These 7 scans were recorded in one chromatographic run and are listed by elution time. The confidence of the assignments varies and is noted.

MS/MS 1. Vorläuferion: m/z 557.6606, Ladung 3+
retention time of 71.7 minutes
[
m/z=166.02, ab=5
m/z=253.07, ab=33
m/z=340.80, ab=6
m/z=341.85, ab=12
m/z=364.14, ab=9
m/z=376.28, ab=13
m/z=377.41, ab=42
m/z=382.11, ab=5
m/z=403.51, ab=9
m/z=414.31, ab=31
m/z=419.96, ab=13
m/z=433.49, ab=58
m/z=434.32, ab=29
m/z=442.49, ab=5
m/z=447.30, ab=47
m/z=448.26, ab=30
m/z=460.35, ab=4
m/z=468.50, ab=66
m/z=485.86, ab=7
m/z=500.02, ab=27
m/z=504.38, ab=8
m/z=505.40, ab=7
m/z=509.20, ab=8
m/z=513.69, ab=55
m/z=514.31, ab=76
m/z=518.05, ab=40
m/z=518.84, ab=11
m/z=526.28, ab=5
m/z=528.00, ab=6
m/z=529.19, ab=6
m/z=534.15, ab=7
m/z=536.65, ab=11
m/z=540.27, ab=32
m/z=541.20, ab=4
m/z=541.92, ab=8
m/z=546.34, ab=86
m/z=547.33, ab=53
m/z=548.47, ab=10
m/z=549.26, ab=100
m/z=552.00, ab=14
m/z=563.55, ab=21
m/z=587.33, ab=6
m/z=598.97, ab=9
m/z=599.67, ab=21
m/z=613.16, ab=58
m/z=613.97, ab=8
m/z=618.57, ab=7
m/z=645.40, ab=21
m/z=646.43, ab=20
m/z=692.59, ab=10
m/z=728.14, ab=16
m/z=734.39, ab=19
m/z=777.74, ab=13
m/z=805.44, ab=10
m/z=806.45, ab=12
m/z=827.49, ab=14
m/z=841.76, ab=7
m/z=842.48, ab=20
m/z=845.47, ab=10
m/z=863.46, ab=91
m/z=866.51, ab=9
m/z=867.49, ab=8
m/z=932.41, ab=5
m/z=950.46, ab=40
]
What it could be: no reliable match
Measured neutral mass: 1669.960 Da

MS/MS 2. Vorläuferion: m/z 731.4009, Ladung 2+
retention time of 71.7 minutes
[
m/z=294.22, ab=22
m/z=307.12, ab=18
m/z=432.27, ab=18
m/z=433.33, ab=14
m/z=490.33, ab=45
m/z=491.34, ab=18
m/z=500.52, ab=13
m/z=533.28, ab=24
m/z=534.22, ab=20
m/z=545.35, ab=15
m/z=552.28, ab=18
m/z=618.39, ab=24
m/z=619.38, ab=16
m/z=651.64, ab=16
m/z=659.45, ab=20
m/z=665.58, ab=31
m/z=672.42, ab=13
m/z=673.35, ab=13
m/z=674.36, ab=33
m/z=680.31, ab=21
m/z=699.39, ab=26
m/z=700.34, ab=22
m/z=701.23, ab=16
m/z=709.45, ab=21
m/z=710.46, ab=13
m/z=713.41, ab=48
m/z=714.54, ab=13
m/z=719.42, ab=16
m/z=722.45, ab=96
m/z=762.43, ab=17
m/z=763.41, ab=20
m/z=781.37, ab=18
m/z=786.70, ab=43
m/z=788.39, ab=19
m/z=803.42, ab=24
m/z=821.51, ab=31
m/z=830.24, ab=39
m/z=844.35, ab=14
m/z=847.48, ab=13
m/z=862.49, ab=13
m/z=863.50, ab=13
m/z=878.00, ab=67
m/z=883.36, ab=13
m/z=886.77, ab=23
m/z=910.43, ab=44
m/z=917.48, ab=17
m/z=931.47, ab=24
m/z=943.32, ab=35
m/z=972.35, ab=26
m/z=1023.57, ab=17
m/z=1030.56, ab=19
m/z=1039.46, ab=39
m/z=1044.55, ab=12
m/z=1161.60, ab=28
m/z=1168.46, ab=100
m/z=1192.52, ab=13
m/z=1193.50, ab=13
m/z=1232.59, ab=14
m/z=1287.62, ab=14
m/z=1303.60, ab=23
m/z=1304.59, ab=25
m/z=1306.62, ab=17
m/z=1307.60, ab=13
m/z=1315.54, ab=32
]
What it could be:
1) [TMT6plex]-AMLEEQLTAAR: 99%
Theoretical neutral mass: 1460.7860 Da
Cleavages seen: 8 of 10
Organism: Homo sapiens
Measured neutral mass: 1460.787 Da
Matched peaks:
[
m/z=294.22, ab=22, annotation=?
m/z=307.12, ab=18, annotation=?
m/z=432.27, ab=18, annotation=b2
m/z=433.33, ab=14, annotation=?
m/z=490.33, ab=45, annotation=?
m/z=491.34, ab=18, annotation=?
m/z=500.52, ab=13, annotation=?
m/z=533.28, ab=24, annotation=?
m/z=534.22, ab=20, annotation=?
m/z=545.35, ab=15, annotation=b3
m/z=552.28, ab=18, annotation=?
m/z=618.39, ab=24, annotation=?
m/z=619.38, ab=16, annotation=?
m/z=651.64, ab=16, annotation=?
m/z=659.45, ab=20, annotation=y6
m/z=665.58, ab=31, annotation=?
m/z=672.42, ab=13, annotation=?
m/z=673.35, ab=13, annotation=?
m/z=674.36, ab=33, annotation=b4
m/z=680.31, ab=21, annotation=?
m/z=699.39, ab=26, annotation=?
m/z=700.34, ab=22, annotation=?
m/z=701.23, ab=16, annotation=?
m/z=709.45, ab=21, annotation=?
m/z=710.46, ab=13, annotation=?
m/z=713.41, ab=48, annotation=?
m/z=714.54, ab=13, annotation=?
m/z=719.42, ab=16, annotation=?
m/z=722.45, ab=96, annotation=prec-H2O²⁺
m/z=762.43, ab=17, annotation=?
m/z=763.41, ab=20, annotation=?
m/z=781.37, ab=18, annotation=?
m/z=786.70, ab=43, annotation=?
m/z=788.39, ab=19, annotation=y7
m/z=803.42, ab=24, annotation=b5
m/z=821.51, ab=31, annotation=?
m/z=830.24, ab=39, annotation=?
m/z=844.35, ab=14, annotation=?
m/z=847.48, ab=13, annotation=?
m/z=862.49, ab=13, annotation=?
m/z=863.50, ab=13, annotation=?
m/z=878.00, ab=67, annotation=?
m/z=883.36, ab=13, annotation=?
m/z=886.77, ab=23, annotation=?
m/z=910.43, ab=44, annotation=?
m/z=917.48, ab=17, annotation=y8
m/z=931.47, ab=24, annotation=b6
m/z=943.32, ab=35, annotation=?
m/z=972.35, ab=26, annotation=?
m/z=1023.57, ab=17, annotation=?
m/z=1030.56, ab=19, annotation=y9
m/z=1039.46, ab=39, annotation=?
m/z=1044.55, ab=12, annotation=b7
m/z=1161.60, ab=28, annotation=y10
m/z=1168.46, ab=100, annotation=?
m/z=1192.52, ab=13, annotation=?
m/z=1193.50, ab=13, annotation=?
m/z=1232.59, ab=14, annotation=?
m/z=1287.62, ab=14, annotation=b10
m/z=1303.60, ab=23, annotation=?
m/z=1304.59, ab=25, annotation=?
m/z=1306.62, ab=17, annotation=?
m/z=1307.60, ab=13, annotation=?
m/z=1315.54, ab=32, annotation=?
]

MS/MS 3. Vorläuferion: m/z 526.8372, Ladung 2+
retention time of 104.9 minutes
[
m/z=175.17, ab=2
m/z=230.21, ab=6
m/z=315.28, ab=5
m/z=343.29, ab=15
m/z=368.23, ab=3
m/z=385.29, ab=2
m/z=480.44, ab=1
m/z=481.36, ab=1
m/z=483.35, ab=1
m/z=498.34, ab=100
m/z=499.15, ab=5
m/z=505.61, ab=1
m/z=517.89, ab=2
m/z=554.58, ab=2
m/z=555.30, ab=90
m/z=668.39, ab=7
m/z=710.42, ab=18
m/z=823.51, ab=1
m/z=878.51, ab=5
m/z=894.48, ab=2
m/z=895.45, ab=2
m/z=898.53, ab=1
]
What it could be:
1) [TMT6plex]-LPDIPLR: 98%
Theoretical neutral mass: 1051.6593 Da
Cleavages seen: 4 of 6
Organism: Homo sapiens
Measured neutral mass: 1051.660 Da
Matched peaks:
[
m/z=175.17, ab=2, annotation=y1
m/z=230.21, ab=6, annotation=?
m/z=315.28, ab=5, annotation=a1
m/z=343.29, ab=15, annotation=b1
m/z=368.23, ab=3, annotation=y3-NH3
m/z=385.29, ab=2, annotation=y3
m/z=480.44, ab=1, annotation=?
m/z=481.36, ab=1, annotation=?
m/z=483.35, ab=1, annotation=?
m/z=498.34, ab=100, annotation=y4
m/z=499.15, ab=5, annotation=y4 iso1
m/z=505.61, ab=1, annotation=?
m/z=517.89, ab=2, annotation=prec-H2O²⁺
m/z=554.58, ab=2, annotation=?
m/z=555.30, ab=90, annotation=b3
m/z=668.39, ab=7, annotation=b4
m/z=710.42, ab=18, annotation=y6
m/z=823.51, ab=1, annotation=?
m/z=878.51, ab=5, annotation=b6
m/z=894.48, ab=2, annotation=?
m/z=895.45, ab=2, annotation=?
m/z=898.53, ab=1, annotation=?
]

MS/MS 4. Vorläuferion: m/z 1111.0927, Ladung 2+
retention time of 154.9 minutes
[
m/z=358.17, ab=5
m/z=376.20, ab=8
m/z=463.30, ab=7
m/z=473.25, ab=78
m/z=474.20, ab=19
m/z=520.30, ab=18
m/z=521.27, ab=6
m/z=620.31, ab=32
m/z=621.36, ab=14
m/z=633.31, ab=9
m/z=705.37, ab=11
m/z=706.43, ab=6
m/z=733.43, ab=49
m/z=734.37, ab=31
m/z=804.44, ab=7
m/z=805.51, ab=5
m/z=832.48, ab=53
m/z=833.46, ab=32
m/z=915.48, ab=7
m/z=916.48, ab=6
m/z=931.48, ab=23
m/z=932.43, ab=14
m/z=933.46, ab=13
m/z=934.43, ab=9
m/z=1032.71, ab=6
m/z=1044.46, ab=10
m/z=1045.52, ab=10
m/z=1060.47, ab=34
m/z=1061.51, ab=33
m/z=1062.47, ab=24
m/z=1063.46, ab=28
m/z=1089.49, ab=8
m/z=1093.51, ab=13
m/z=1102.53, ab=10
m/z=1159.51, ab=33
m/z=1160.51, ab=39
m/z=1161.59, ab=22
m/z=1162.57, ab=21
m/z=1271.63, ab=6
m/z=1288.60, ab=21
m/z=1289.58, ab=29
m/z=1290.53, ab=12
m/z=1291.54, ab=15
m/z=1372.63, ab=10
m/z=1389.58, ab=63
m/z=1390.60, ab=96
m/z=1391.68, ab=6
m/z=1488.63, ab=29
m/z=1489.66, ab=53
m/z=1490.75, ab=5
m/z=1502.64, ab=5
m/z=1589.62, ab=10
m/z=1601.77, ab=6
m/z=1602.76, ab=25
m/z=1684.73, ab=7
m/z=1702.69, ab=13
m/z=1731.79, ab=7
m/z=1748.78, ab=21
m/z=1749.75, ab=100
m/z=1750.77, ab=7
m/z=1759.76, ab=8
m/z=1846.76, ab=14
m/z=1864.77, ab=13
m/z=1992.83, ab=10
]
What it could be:
1) [TMT6plex]-QNELRQEM[Oxidation]LDDVQK[TMT6plex] as its M+1 isotope: 20%
2) [TMT6plex]-ESWNGENIESVK[TMT6plex]QSR: 15%
3) [TMT6plex]-M[Oxidation]LGQQEM[Oxidation]LPLWQEK[TMT6plex]: 5%
4) another sequence or form: 60%
Measured neutral mass: 2220.171 Da (M+1 peak)
Matched peaks (top candidate):
[
m/z=358.17, ab=5, annotation=?
m/z=376.20, ab=8, annotation=y1
m/z=463.30, ab=7, annotation=?
m/z=473.25, ab=78, annotation=?
m/z=474.20, ab=19, annotation=?
m/z=520.30, ab=18, annotation=?
m/z=521.27, ab=6, annotation=?
m/z=620.31, ab=32, annotation=?
m/z=621.36, ab=14, annotation=?
m/z=633.31, ab=9, annotation=?
m/z=705.37, ab=11, annotation=?
m/z=706.43, ab=6, annotation=?
m/z=733.43, ab=49, annotation=?
m/z=734.37, ab=31, annotation=?
m/z=804.44, ab=7, annotation=?
m/z=805.51, ab=5, annotation=?
m/z=832.48, ab=53, annotation=?
m/z=833.46, ab=32, annotation=?
m/z=915.48, ab=7, annotation=?
m/z=916.48, ab=6, annotation=?
m/z=931.48, ab=23, annotation=?
m/z=932.43, ab=14, annotation=?
m/z=933.46, ab=13, annotation=?
m/z=934.43, ab=9, annotation=?
m/z=1032.71, ab=6, annotation=?
m/z=1044.46, ab=10, annotation=?
m/z=1045.52, ab=10, annotation=?
m/z=1060.47, ab=34, annotation=?
m/z=1061.51, ab=33, annotation=?
m/z=1062.47, ab=24, annotation=?
m/z=1063.46, ab=28, annotation=?
m/z=1089.49, ab=8, annotation=?
m/z=1093.51, ab=13, annotation=y7
m/z=1102.53, ab=10, annotation=prec-NH3²⁺
m/z=1159.51, ab=33, annotation=?
m/z=1160.51, ab=39, annotation=?
m/z=1161.59, ab=22, annotation=?
m/z=1162.57, ab=21, annotation=?
m/z=1271.63, ab=6, annotation=?
m/z=1288.60, ab=21, annotation=?
m/z=1289.58, ab=29, annotation=?
m/z=1290.53, ab=12, annotation=?
m/z=1291.54, ab=15, annotation=?
m/z=1372.63, ab=10, annotation=?
m/z=1389.58, ab=63, annotation=?
m/z=1390.60, ab=96, annotation=?
m/z=1391.68, ab=6, annotation=?
m/z=1488.63, ab=29, annotation=y10-H2O
m/z=1489.66, ab=53, annotation=?
m/z=1490.75, ab=5, annotation=?
m/z=1502.64, ab=5, annotation=b10
m/z=1589.62, ab=10, annotation=?
m/z=1601.77, ab=6, annotation=y11-H2O
m/z=1602.76, ab=25, annotation=y11-NH3
m/z=1684.73, ab=7, annotation=?
m/z=1702.69, ab=13, annotation=?
m/z=1731.79, ab=7, annotation=y12-NH3
m/z=1748.78, ab=21, annotation=y12
m/z=1749.75, ab=100, annotation=?
m/z=1750.77, ab=7, annotation=?
m/z=1759.76, ab=8, annotation=?
m/z=1846.76, ab=14, annotation=?
m/z=1864.77, ab=13, annotation=?
m/z=1992.83, ab=10, annotation=?
]

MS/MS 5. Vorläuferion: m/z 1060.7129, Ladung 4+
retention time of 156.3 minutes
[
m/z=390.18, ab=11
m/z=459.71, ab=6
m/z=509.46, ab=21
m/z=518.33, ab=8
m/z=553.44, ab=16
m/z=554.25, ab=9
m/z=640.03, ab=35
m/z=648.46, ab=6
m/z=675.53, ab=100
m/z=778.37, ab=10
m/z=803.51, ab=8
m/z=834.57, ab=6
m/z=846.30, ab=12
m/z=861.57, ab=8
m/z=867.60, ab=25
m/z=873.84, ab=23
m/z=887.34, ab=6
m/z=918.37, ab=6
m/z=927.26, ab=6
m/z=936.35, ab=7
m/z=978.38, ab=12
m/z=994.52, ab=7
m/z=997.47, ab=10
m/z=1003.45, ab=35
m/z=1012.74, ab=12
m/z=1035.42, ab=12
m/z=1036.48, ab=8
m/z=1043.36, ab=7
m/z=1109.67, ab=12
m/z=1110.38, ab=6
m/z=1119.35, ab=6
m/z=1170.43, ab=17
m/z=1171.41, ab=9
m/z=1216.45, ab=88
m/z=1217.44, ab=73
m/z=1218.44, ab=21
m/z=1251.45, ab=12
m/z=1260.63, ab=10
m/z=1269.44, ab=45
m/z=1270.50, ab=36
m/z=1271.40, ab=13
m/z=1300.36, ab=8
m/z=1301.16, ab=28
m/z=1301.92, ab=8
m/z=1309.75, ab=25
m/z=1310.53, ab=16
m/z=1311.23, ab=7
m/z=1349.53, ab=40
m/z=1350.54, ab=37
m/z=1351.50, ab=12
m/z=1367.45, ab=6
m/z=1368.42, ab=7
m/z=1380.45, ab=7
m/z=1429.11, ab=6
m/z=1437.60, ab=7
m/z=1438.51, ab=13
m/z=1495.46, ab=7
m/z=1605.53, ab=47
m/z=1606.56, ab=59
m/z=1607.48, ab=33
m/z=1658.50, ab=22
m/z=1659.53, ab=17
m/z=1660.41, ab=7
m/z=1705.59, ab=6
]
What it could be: not identified
Measured neutral mass: 4238.822 Da

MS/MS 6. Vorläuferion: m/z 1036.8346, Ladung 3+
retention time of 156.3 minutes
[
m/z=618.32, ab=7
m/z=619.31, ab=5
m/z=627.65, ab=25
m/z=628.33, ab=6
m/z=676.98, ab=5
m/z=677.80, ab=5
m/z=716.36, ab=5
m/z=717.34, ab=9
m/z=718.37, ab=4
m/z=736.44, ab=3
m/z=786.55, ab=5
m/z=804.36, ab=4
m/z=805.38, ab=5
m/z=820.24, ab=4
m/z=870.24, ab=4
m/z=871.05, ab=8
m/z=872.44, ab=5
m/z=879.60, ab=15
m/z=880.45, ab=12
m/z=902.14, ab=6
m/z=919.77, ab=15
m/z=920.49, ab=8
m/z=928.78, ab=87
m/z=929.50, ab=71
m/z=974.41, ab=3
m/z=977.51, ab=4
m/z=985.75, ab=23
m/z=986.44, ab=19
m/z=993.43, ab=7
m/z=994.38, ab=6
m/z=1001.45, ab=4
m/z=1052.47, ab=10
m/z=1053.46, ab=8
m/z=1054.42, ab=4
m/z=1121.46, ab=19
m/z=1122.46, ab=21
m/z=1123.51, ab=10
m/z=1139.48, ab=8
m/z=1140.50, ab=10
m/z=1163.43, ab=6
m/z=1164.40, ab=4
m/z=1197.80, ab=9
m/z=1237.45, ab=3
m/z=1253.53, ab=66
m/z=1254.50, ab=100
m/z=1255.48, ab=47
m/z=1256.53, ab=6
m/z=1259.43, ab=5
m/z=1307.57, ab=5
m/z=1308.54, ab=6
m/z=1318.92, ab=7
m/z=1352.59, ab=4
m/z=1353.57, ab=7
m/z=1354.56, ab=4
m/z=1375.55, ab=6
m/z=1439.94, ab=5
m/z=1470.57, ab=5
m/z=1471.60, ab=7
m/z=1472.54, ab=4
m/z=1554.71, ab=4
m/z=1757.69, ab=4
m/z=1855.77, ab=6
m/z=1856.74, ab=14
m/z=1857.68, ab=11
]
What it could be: none found
Measured neutral mass: 3107.482 Da

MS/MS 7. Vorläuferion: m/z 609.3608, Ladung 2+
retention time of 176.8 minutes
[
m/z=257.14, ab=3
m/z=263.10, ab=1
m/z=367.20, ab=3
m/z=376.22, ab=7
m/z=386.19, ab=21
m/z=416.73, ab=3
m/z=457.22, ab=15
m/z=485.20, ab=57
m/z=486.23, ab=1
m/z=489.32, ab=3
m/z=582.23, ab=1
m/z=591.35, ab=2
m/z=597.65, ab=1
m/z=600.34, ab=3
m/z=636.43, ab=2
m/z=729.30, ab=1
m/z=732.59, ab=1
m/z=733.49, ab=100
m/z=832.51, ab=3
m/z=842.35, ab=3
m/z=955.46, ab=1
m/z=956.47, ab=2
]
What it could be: no peptide assigned
Measured neutral mass: 1216.707 Da

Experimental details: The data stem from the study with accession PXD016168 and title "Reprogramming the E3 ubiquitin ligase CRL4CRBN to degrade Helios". The biological material was derived from Homo sapiens. Sample details: run type: fraction series; strain: Jurkat; material: cells; health: T-cell acute lymphoblastic leukemia cell line; time: 4 hours; tmt channels: vehicle (DMSO) x3, ALV1 1 µM, ALV2 1 µM; fraction: 4. Enzyme: trypsin. For these measurements the instrument was Orbitrap Fusion Lumos and fragmentation was done by CID. The fragment scans are low resolution (about ±0.5 m/z).